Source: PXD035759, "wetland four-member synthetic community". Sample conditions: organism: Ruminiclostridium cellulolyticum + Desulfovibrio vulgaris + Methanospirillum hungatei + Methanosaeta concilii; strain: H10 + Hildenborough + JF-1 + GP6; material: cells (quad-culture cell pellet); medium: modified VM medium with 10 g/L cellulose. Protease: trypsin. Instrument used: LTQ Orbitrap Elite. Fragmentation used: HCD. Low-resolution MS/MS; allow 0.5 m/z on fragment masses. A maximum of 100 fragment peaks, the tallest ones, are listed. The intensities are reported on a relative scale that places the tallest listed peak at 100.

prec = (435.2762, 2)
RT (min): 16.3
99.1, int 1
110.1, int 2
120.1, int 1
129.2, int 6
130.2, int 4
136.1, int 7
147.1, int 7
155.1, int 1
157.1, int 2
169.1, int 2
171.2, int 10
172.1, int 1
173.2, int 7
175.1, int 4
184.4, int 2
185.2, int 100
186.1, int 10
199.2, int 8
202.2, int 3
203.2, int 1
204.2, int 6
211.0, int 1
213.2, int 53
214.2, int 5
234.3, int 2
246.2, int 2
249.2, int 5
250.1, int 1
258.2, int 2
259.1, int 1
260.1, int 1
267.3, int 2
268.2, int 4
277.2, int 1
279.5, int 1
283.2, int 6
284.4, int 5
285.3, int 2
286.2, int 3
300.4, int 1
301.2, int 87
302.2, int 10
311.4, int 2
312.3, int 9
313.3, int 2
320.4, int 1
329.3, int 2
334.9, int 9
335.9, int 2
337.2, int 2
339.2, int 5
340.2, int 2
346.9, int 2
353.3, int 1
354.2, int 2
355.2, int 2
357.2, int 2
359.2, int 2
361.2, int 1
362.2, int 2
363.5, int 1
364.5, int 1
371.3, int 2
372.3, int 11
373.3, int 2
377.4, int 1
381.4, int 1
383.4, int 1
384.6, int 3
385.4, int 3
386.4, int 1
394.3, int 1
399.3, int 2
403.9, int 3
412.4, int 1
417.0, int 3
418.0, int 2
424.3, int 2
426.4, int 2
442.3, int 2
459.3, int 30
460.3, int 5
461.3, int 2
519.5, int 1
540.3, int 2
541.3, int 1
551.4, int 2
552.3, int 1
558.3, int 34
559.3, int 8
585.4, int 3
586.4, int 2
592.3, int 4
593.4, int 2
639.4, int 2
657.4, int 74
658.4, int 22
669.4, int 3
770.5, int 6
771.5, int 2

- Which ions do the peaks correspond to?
  y1 147.1
y2 204.2
y3 301.2
y4 372.3
y5 459.3
y6 558.3
y7 657.4
y8 770.5
b2 213.2
b3 312.3
y1-H2O 129.2
y3-H2O 283.2
y7-H2O 639.4
b6-H2O 551.4
a2 185.2
y4 iso1 373.3
y5 iso1 460.3
y6 iso1 559.3
y7 iso1 658.4
y8 iso1 771.5

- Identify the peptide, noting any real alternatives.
  1. VIVVSAPGK, 99%

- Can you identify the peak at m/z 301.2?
  The signal at m/z 301.2 corresponds to y3, namely the last 3 residues (PGK), charge 1+.

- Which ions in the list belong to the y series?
  y1, y2, y3, y4, y5, y6, y7 and y8.